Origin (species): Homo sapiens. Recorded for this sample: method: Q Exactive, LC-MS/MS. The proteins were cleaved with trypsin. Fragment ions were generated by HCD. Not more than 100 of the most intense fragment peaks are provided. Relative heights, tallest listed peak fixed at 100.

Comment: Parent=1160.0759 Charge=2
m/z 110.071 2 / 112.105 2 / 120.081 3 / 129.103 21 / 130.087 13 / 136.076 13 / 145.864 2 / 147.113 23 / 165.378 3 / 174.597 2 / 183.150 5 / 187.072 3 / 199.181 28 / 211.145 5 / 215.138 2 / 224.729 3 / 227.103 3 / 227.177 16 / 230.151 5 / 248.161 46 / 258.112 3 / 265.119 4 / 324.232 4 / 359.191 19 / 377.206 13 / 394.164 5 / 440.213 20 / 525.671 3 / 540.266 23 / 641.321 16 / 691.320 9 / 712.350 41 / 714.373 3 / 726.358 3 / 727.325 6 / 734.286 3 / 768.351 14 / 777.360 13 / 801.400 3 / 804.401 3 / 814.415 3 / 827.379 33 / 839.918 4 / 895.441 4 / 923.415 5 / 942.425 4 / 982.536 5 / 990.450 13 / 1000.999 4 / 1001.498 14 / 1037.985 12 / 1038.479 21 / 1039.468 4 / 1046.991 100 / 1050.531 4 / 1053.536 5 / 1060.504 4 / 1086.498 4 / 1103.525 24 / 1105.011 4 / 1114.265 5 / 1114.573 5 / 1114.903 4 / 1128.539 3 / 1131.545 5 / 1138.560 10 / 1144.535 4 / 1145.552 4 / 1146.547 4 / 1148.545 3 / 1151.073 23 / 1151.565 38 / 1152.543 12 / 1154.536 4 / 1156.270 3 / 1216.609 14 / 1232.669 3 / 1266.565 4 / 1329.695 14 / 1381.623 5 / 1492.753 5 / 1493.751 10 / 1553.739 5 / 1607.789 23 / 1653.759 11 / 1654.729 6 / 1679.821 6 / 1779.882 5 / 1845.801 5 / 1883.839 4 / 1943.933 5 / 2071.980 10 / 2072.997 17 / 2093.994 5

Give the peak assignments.
129.103 (y1-H2O), 130.087 (y1-NH3), 136.076 (Y immonium), 147.113 (y1), 183.150 (LP-CO internal), 187.072 (DA internal), 199.181 (a2), 211.145 (LP internal), 227.177 (b2), 230.151 (y2-H2O), 248.161 (y2), 265.119 (TY internal), 324.232 (b3), 359.191 (y3-H2O), 377.206 (y3), 394.164 (TYE internal), 440.213 (PLND internal), 540.266 (y4), 641.321 (y5), 712.350 (y6), 804.401 (b13++), 827.379 (y7), 839.918 (b14++), 990.450 (y8), 1037.985 (y17-H2O++), 1038.479 (y17-NH3++), 1046.991 (y17++), 1086.498 (y9-NH3), 1103.525 (y9), 1128.539 (b9-NH3), 1151.073 (precursor-H2O++), 1151.565 (precursor-NH3++), 1216.609 (b10), 1329.695 (b11), 1492.753 (b12), 1493.751 (y12), 1607.789 (b13), 1653.759 (y13), 1779.882 (b15), 2071.980 (b17), 2072.997 (b17 13C)

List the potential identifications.
LLPLNDC[Carbamidomethyl]RYALYDATYETK
Est. probability: 0.99

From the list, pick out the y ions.
y1, y2, y3, y4, y5, y6, y7, y8, y9, y12, y13 and y17.

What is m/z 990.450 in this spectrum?
m/z 990.450 is assigned as y8, that is, the last 8 residues (YDATYETK), charge 1+.

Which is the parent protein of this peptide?
Cofilin-2 (CFL2, Q9Y281), residues 74 to 92.